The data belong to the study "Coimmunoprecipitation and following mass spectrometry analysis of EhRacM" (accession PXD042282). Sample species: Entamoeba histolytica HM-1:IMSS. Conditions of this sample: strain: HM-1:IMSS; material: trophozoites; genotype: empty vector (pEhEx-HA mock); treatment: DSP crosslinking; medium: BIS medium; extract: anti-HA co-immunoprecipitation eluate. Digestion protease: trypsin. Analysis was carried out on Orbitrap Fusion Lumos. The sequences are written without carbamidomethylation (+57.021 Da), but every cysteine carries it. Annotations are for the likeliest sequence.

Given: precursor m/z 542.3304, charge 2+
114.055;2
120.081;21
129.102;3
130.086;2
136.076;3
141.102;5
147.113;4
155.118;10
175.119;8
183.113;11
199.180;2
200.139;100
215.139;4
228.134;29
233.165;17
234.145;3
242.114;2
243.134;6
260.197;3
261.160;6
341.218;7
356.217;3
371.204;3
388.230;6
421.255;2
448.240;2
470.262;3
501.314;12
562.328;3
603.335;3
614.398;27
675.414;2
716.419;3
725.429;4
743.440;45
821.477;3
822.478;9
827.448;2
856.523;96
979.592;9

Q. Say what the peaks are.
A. y1 = 175.119, y3 = 388.230, y4 = 501.314, y5 = 614.398, y6 = 743.440, y7 = 856.523, b2 = 228.134, b3 = 341.218, b4 = 470.262, y3-NH3 = 371.204, y6-H2O = 725.429, a2 = 200.139, internal LE-CO = 215.139, internal LE = 243.134, internal ILE = 356.217

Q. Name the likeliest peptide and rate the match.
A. NILELLNVR
Probability correct: 0.99

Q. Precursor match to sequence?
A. Against the calculated m/z of 542.3297, the error is +1.3 ppm.

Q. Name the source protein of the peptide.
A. Rho-GAP domain-containing protein (EHI_136460, C4M2B5), residues 45 to 53.

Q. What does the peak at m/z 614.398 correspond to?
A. The peak at m/z 614.398 is assigned to y5, which represents the last 5 residues (LLNVR), charge 1+.

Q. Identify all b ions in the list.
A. b2, b3 and b4.